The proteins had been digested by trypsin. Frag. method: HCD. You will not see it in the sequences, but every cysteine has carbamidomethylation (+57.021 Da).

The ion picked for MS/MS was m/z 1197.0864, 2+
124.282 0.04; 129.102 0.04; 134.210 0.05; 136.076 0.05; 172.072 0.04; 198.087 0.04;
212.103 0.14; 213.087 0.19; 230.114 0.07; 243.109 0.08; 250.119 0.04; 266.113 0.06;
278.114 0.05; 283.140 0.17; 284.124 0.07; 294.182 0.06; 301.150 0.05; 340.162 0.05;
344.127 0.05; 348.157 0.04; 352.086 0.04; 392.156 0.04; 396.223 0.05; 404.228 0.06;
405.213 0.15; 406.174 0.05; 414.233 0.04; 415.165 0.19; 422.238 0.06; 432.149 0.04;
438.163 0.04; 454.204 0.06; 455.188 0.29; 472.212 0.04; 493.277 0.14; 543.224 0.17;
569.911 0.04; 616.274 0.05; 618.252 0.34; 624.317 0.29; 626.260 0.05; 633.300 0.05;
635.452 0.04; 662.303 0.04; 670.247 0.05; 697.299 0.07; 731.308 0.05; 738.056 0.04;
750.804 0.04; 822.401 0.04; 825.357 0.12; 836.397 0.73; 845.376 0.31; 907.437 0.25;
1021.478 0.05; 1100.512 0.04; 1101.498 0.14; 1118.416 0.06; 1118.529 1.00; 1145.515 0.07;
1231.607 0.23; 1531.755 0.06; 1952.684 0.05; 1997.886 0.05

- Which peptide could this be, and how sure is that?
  {"QTAGNYNLSNVLPNAPDMAQFK": "99%"}

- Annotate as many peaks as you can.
    294.182 y2
  422.238 y3
  493.277 y4
  624.317 y5
  836.397 y7
  907.437 y8
  1021.478 y9
  1118.529 y10
  1231.607 y11
  1531.755 y14
  230.114 b2
  301.150 b3
  472.212 b5
  129.102 y1-H2O
  404.228 y3-H2O
  405.213 y3-NH3
  1100.512 y10-H2O
  1101.498 y10-NH3
  212.103 b2-H2O
  213.087 b2-NH3
  283.140 b3-H2O
  284.124 b3-NH3
  340.162 b4-H2O
  454.204 b5-H2O
  455.188 b5-NH3
  618.252 b6-NH3
  731.308 b7-H2O
  845.376 b8-NH3
  1145.515 b11-NH3
  172.072 int(GN)
  243.109 int(AGN)
  250.119 int(NY-CO)
  278.114 int(NY)
  344.127 int(PDM)
  392.156 int(NYN)
  396.223 int(LPNA)
  406.174 int(AGNY)
  414.233 int(LSNV)
  415.165 int(APDM)
  543.224 int(PDMAQ)
  626.260 int(PNAPDM)
  136.076 imm(Y)

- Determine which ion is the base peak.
  Identity of m/z 1118.529: y10 - the last 10 residues (PNAPDMAQFK), charge 1+.

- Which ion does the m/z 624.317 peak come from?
  Ion: y5. m/z: 624.317. Corresponds to the last 5 residues (MAQFK), charge 1+.